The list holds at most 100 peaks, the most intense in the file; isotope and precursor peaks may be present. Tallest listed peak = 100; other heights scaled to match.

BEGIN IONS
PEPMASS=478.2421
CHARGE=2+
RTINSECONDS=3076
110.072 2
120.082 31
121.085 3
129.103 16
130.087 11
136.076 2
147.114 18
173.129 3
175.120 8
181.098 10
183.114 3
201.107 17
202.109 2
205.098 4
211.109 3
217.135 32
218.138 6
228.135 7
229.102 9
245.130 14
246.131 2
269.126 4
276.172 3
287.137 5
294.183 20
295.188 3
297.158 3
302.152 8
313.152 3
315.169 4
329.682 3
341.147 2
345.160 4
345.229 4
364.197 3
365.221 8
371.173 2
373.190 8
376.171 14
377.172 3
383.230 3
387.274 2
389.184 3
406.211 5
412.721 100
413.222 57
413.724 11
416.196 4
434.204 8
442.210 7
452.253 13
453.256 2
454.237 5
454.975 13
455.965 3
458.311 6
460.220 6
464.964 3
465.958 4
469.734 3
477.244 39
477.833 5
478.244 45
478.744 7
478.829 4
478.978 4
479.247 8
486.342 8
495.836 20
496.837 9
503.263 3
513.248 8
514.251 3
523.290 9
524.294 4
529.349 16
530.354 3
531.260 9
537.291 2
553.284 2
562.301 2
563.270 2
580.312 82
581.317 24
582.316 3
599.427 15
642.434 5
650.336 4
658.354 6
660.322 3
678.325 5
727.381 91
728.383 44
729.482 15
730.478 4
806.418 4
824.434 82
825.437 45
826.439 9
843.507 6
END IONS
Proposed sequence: MPFGASAFK
Estimated confidence: 0.99
Runners-up: -
PTMs: none
Elemental formula: C45H66N10O11S
Bond coverage: 8 of 8
Protein's organism: Homo sapiens
Precursor neutral mass: 954.470 Da
Fragment annotation: imm. F = 120.082 | imm. F isotope = 121.085 | y1-H2O = 129.103 | y1-NH3 = 130.087 | y1 = 147.114 | a2 = 201.107 | a2 isotope = 202.109 | int. FG = 205.098 | int. PF-CO = 217.135 | int. PF-CO isotope = 218.138 | b2 = 229.102 | int. PF = 245.130 | int. PF isotope = 246.131 | y2-H2O = 276.172 | int. GASA = 287.137 | y2 = 294.183 | y2 isotope = 295.188 | int. PFG = 302.152 | y7++ = 364.197 | y3 = 365.221 | int. PFGA = 373.190 | b3 = 376.171 | b3 isotope = 377.172 | y8++ = 412.721 | y8++ isotope = 413.222 | y8++ 2nd isotope = 413.724 | y4 = 452.253 | y4 isotope = 453.256 | int. PFGAS = 460.220 | precursor++ = 478.244 | precursor++ isotope = 478.744 | precursor++ 2nd isotope = 479.247 | y5 = 523.290 | y5 isotope = 524.294 | int. PFGASA = 531.260 | y6-H2O = 562.301 | y6 = 580.312 | y6 isotope = 581.317 | y6 2nd isotope = 582.316 | y7 = 727.381 | y7 isotope = 728.383 | y8-H2O = 806.418 | y8 = 824.434 | y8 isotope = 825.437 | y8 2nd isotope = 826.439

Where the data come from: The sample is from Homo sapiens. Fragmented using HCD.